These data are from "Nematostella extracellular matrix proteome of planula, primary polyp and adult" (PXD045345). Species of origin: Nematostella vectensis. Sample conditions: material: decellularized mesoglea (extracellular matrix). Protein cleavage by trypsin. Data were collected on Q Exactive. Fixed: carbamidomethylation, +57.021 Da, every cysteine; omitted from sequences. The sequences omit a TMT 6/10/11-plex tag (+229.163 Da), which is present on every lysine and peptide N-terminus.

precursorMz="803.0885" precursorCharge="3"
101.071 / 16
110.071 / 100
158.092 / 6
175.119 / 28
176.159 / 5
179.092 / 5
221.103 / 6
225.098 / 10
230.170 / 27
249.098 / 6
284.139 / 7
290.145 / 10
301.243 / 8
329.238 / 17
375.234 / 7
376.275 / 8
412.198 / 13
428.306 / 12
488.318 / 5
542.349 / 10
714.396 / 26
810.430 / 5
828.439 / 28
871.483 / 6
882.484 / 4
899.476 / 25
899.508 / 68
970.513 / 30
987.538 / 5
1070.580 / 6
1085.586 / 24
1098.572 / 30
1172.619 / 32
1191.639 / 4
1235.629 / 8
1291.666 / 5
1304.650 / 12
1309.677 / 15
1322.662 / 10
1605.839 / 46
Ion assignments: 101.071 is Q immonium; 110.071 is H immonium; 158.092 is y1-NH3; 175.119 is y1; 225.098 is internal HS; 230.170 is intact tag; 284.139 is internal WP; 301.243 is a1; 329.238 is b1; 375.234 is y3; 412.198 is internal PWQ; 428.306 is b2; 488.318 is y4; 542.349 is b3; 714.396 is b5; 810.430 is b6-H2O; 828.439 is b6; 871.483 is a7; 882.484 is y7-NH3; 899.476 is b7; 899.508 is y7; 970.513 is b8; 1070.580 is a9; 1085.586 is y8; 1098.572 is b9; 1172.619 is y9; 1235.629 is b10; 1291.666 is y10-H2O; 1304.650 is b11-H2O; 1309.677 is y10; 1322.662 is b11
Best hit: VVNGDNAAQHSWPWQISLR, 99%
Modified residues: only the fixed ones | Molecular formula: C105[13C]4H164N31[15N]O30 | Calculated mass: 2406.2396 Da | Intensity explained: 86% | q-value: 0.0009 | Stretches of unproven order: G4-D5, P13-Q15, S17-L18